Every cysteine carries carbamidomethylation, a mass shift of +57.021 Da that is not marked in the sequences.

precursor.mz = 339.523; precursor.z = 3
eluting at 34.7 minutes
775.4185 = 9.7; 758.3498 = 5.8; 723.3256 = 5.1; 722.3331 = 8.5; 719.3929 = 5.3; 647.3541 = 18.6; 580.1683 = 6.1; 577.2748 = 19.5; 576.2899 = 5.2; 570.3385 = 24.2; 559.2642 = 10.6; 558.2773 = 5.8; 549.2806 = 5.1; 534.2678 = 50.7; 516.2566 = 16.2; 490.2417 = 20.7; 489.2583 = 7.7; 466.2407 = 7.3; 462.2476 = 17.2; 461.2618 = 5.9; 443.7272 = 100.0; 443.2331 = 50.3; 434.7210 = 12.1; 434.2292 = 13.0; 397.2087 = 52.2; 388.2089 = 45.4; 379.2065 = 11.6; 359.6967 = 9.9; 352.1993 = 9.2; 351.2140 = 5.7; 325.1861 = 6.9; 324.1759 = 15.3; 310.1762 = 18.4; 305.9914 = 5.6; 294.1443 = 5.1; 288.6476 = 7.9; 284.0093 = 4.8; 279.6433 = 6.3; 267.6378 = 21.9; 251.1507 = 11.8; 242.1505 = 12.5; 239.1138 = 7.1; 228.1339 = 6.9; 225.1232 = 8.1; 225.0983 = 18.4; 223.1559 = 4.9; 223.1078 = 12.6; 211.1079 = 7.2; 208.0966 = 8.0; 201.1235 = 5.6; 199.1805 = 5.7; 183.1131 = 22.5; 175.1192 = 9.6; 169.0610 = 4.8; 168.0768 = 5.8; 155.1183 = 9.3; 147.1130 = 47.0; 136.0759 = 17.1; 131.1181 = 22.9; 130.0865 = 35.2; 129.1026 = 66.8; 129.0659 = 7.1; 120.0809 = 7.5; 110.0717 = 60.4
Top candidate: IQGALHSYK
Reliability: 99%
Other possibilities: nothing close
Molecular formula: C46H73N13O13 | Bonds covered: 7 of 8 | Protein: Exocyst complex component 8 (EXOC8, Q8IYI6) | Species: Homo sapiens
Matched peaks:
- 147.1130: y1
- 310.1762: y2
- 397.2087: y3
- 534.2678: y4
- 267.6378: y4++
- 647.3541: y5
- 324.1759: y5++
- 359.6967: y6++
- 388.2089: y7++
- 242.1505: b2
- 129.1026: y1-H2O
- 130.0865: y1-NH3
- 516.2566: y4-H2O
- 379.2065: y7-H2O++
- 443.2331: y8-H2O++
- 443.7272: y8-NH3++
- 225.1232: b2-NH3
- 352.1993: b4-H2O
- 129.0659: int GA
- 223.1559: int LH-CO
- 225.0983: int HS
- 251.1507: int LH
- 110.0717: imm. H
- 136.0759: imm. Y

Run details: Biological source: Homo sapiens. Ion dissociation was performed by HCD.